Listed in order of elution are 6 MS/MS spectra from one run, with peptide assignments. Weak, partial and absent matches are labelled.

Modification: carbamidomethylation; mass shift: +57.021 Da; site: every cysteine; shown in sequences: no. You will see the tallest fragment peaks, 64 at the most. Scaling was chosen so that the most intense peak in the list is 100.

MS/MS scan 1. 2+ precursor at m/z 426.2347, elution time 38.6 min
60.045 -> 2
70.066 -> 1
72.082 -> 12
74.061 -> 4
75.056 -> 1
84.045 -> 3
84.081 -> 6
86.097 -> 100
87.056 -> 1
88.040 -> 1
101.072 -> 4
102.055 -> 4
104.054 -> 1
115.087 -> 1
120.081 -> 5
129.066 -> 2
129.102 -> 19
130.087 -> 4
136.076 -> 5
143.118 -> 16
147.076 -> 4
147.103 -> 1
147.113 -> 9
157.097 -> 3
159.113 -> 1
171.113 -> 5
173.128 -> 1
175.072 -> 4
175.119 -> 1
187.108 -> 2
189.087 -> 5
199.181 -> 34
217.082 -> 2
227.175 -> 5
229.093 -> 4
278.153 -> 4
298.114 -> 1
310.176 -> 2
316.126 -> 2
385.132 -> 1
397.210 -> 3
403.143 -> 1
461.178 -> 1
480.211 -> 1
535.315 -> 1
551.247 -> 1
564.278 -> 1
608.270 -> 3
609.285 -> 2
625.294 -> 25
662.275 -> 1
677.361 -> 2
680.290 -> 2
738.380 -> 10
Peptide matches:
- LINNSYK [0.70]
Measured neutral mass: 850.455 Da
Fragment assignments: y1 +K = 147.113; y2 +Y = 310.176; y3 +S = 397.210; y5 +NN = 625.294; y6 +I = 738.380; b2 +LI = 227.175; y1-H2O = 129.102; y1-NH3 = 130.087; y5-NH3 = 608.270; a2 = 199.181; int. NN = 229.093; int. NNS-H2O = 298.114; int. NNS = 316.126; Imm-S = 60.045; Imm-K-NH3 = 84.081; Imm-L/I = 86.097; Imm-N = 87.056; Imm-Y = 136.076

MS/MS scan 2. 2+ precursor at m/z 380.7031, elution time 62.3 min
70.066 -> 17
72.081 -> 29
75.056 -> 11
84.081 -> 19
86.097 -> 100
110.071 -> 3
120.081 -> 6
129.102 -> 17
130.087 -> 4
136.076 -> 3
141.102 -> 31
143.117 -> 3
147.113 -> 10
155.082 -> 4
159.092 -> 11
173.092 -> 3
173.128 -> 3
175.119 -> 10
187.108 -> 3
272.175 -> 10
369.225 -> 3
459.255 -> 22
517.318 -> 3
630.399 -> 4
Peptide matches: unassigned
Measured neutral mass: 759.392 Da

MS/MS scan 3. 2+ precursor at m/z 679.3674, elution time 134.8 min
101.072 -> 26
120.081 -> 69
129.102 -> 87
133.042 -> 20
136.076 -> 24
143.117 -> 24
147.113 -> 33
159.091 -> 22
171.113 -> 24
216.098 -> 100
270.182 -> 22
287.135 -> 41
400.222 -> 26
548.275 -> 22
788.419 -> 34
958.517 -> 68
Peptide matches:
- NTALVALQDAVDK [0.90]
Chemical formula: C58H100N16O21; Theoretical neutral mass: 1356.7249 Da; Matched intensity: 72%; Cleavages seen: 5 of 12; Measured neutral mass: 1356.720 Da
Fragment assignments: y1 +K = 147.113; y7 = 788.419; y9 +VA = 958.517; b2 +NT = 216.098; b3 +A = 287.135; b4 +L = 400.222; y1-H2O = 129.102; int. VA-CO = 143.117; int. VA = 171.113; Imm-Q = 101.072

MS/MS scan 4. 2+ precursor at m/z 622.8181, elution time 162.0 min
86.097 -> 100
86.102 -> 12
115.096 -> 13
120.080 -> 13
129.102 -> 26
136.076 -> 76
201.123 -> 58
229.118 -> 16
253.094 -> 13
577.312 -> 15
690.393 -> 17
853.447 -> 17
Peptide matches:
- DIYYLFAPSR [0.90]
Chemical formula: C60H85N13O16; Theoretical neutral mass: 1243.6237 Da; Matched intensity: 83%; Cleavages seen: 4 of 9; Measured neutral mass: 1243.622 Da
Fragment assignments: y5 = 577.312; y6 +L = 690.393; y7 +Y = 853.447; b2 +DI = 229.118; a2 = 201.123; Imm-L/I = 86.097; Imm-F = 120.080; Imm-Y = 136.076

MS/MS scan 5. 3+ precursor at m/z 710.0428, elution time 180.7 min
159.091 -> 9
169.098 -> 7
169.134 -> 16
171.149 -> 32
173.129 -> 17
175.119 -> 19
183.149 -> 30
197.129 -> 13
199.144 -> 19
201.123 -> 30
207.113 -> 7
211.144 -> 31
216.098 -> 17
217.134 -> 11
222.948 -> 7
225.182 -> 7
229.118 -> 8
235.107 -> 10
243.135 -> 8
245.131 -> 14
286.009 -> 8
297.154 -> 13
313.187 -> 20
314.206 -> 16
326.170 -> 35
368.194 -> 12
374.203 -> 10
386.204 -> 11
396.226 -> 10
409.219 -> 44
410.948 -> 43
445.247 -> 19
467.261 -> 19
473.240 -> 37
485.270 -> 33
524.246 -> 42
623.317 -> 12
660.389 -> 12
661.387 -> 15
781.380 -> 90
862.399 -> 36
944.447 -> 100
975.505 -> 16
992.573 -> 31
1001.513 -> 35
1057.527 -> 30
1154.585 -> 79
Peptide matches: unassigned
Measured neutral mass: 2127.107 Da

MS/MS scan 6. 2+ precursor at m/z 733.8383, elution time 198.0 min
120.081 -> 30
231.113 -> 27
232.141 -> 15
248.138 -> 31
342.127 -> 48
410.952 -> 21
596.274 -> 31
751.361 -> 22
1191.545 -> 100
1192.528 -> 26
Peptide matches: not identified
Measured neutral mass: 1465.662 Da

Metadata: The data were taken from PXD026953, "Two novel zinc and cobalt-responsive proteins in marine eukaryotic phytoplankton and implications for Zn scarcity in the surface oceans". Protein cleavage by trypsin. The measurements were made on Q Exactive.